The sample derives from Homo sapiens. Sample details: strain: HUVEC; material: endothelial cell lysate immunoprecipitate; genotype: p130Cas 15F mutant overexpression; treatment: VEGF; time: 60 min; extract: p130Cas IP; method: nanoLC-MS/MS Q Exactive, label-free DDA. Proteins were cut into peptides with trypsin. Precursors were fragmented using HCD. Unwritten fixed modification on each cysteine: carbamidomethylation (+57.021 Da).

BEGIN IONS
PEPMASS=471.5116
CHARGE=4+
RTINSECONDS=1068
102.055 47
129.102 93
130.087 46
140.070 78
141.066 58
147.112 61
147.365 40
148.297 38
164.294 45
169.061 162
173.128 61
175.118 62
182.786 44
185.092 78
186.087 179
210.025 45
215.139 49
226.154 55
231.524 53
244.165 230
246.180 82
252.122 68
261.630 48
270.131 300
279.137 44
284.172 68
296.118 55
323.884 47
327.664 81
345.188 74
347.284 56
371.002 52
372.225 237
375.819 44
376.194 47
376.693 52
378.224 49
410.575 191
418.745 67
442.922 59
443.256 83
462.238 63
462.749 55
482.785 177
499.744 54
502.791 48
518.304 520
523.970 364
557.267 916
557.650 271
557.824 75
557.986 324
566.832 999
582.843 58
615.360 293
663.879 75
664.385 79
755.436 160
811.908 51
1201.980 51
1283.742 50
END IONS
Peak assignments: 147.11 [y1 +K], 244.17 [y2 +P], 372.23 [y3 +Q], 482.79 [y9^2], 518.30 [y10^2 +A], 566.83 [y11^2 +P], 378.22 [y11^3], 615.36 [y12^2 +P], 410.58 [y12^3], 663.88 [y13^2 +P], 442.92 [y13^3], 523.97 [y15^3 +SR], 557.65 [y16^3 +T], 557.27 [b5], 279.14 [b5^2], 327.66 [b6^2 +P], 376.19 [b7^2 +P], 129.10 [y1-H2O], 130.09 [y1-NH3], 226.15 [y2-H2O], 270.13 [b5-H2O^2], 185.09 [a2], 186.09 [int. AGG], 345.19 [int. TSR], 443.26 [y13^3 13C], 557.99 [y16^3 13C], 664.39 [y13^2 13C]
Possible sequences:
- (pyro)-QTTSRPPPAGGRPKPQPK: confident, 99%
Modified residues: cyclisation to pyroglutamate on the N-terminus
Molecular formula: C82H135N27O24
Mass error: -0.0 ppm
Explained intensity: 74%
Cleavages seen: 10 of 17
Species: Homo sapiens
Precursor neutral mass: 1882.017 Da